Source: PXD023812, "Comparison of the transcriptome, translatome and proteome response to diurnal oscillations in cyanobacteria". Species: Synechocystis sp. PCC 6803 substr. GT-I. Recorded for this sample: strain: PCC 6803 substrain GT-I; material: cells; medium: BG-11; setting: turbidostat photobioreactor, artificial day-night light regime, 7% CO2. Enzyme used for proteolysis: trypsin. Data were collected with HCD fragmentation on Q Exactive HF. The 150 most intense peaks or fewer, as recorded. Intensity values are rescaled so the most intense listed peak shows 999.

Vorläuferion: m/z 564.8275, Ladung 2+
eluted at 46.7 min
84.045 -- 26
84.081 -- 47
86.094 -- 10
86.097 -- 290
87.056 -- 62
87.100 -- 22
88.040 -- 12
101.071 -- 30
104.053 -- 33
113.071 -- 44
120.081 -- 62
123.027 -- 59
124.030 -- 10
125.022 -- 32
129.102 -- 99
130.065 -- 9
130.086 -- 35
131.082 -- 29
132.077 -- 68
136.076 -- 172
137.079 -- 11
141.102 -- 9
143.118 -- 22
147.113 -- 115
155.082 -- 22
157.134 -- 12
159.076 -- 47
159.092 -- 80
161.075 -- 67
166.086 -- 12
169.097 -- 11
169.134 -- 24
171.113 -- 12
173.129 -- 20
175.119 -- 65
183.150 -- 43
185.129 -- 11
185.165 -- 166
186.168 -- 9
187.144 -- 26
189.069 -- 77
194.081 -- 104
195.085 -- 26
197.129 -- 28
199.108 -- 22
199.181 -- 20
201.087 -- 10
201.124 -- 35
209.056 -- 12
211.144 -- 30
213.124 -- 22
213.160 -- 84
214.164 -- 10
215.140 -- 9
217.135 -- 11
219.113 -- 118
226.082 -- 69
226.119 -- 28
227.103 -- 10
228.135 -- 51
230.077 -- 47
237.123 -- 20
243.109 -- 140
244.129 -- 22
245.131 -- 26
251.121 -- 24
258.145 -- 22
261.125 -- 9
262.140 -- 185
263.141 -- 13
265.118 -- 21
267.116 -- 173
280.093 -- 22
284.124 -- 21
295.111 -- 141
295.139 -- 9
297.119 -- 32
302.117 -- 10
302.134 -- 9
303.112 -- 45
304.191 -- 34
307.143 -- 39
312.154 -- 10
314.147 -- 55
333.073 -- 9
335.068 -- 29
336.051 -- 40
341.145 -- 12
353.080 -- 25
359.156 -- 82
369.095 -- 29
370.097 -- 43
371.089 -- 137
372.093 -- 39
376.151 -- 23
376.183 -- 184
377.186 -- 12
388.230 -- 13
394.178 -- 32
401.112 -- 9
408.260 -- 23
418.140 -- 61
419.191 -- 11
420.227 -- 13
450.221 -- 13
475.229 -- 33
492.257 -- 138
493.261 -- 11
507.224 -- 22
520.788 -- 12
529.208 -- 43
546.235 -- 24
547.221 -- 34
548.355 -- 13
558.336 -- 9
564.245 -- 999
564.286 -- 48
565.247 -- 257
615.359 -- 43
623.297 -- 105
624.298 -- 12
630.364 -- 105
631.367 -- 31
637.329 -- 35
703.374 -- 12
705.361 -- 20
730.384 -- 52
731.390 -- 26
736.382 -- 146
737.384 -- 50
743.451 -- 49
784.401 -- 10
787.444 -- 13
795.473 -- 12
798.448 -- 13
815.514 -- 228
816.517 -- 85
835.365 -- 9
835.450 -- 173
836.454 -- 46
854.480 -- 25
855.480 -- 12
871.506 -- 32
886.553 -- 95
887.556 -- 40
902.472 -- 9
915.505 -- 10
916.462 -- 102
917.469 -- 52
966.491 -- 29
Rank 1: SAVQLPLLC(cam)K
Assignment confidence: strong, 90%
Alternative assignments: none close
PTMs: carbamidomethylation on C9; Molecular formula: C50H89N13O14S; Monoisotopic mass: 1127.6373 Da; Precursor mass error: +2.8 ppm; Matched intensity: 13%; Bonds covered: 7 of 9; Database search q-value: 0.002; Protein's organism: Synechocystis sp.; Observed mass: 1127.640 Da
Fragment assignments: 84.05 [imm Q-17], 84.08 [imm K-17], 86.10 [imm L/I], 87.10 [imm L/I+i], 101.07 [imm Q], 129.10 [y1-18], 130.09 [y1-17], 131.08 [a2], 147.11 [y1], 159.08 [b2], 258.15 [b3], 307.14 [y2], 420.23 [y3], 630.36 [y5], 631.37 [y5+i], 743.45 [y6], 854.48 [y7-17], 855.48 [y7-17+i], 871.51 [y7]
Probable second peptide in the scan: YMVLMPYGR (2+), giving 175.12 [y1], 295.11 [b2], 394.18 [b3], 492.26 [y4], 623.30 [y5], 736.38 [y6], 835.45 [y7], 966.49 [y8]